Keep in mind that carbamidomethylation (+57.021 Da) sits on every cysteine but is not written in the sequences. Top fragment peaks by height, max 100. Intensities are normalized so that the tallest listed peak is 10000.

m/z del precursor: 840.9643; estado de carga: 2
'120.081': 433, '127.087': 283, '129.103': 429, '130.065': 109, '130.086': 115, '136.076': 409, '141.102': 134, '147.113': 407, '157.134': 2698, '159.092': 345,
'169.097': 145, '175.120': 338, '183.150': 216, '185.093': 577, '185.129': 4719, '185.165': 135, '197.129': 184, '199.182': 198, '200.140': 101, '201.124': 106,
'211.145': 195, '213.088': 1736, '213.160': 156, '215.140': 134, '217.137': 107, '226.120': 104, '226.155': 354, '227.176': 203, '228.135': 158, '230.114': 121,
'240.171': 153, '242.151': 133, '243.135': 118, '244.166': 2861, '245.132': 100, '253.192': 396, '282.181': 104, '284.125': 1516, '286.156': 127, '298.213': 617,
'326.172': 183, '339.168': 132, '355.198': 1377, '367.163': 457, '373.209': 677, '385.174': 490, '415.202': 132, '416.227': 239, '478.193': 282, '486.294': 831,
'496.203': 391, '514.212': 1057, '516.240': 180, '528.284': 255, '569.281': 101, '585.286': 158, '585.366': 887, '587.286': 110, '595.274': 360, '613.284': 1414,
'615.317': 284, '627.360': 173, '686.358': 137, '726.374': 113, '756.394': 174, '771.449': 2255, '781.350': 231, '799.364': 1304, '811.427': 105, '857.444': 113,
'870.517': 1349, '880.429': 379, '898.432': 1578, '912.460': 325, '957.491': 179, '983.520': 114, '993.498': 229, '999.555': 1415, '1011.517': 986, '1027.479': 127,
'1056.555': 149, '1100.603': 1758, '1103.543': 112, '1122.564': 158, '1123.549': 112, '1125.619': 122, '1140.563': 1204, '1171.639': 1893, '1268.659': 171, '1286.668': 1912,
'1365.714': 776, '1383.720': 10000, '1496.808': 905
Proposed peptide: ALLPDATEVWVIEPK (99%)
Molecular formula: C79H125N17O23; Calculated mass: 1679.9134 Da; Share of listed intensity explained: 75%; Cleavages seen: 13 of 14; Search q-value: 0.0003; Protein: 1,4-alpha-glucan branching enzyme GlgB (glgB, A0A144KHJ5); Residues: 68-82; Order taken from the database: A1-L2
Peaks accounted for:
ion	m/z
y12	1383.720
b2	185.129
y2	244.166
a2	157.134
y6	771.449
y11	1286.668
y10	1171.639
y9	1100.603
int. PD	213.088
int. PDA	284.125
y8	999.555
int. PDATEV	613.284
y3-18	355.198
y7	870.517
y13	1496.808
y5	585.366
y4	486.294
y12-18	1365.714
y3	373.209
b3	298.213
int. PD-28	185.093
int. PDAT	385.174
y1-18	129.103
y1	147.113
y2-18	226.155
immonium W	159.092
int. WVIE	528.284
int. LP-28	183.150
int. LL	227.176
int. LL-28	199.182
int. LP	211.145
int. LPD	326.172
y11-18	1268.659
int. VI	213.160
int. VI-28	185.165
int. IE-28	215.140
int. EVW	415.202
int. VW	286.156
int. IE	243.135
y1-17	130.086
b8	811.427

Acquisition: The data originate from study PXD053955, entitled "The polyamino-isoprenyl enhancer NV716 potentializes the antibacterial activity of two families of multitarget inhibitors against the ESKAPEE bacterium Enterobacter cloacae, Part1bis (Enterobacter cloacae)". The sample was prepared from Enterobacter cloacae. The study tests whether the membrane-permeabilizing enhancer NV716 lets oxadiazolone (OX) and cyclipostin/cyclophostin (CyC) inhibitors act on Enterobacter cloacae. It identifies their protein targets by click-chemistry activity-based protein profiling. Cultures were treated with alkyne probes iBPyneOX or CyC32yne plus NV716, or DMSO plus NV716 as the control. Biotin-clicked proteins were enriched on streptavidin and compared by label-free quantification. Experimental condition: strain: ATCC 23355; material: cell lysate; extract: streptavidin enrichment of click-labelled proteins. The protease here was trypsin. MS instrument: Q Exactive Plus. Peaks come from MaxQuant's processed lists, in which most multiply charged fragments are given as 1+.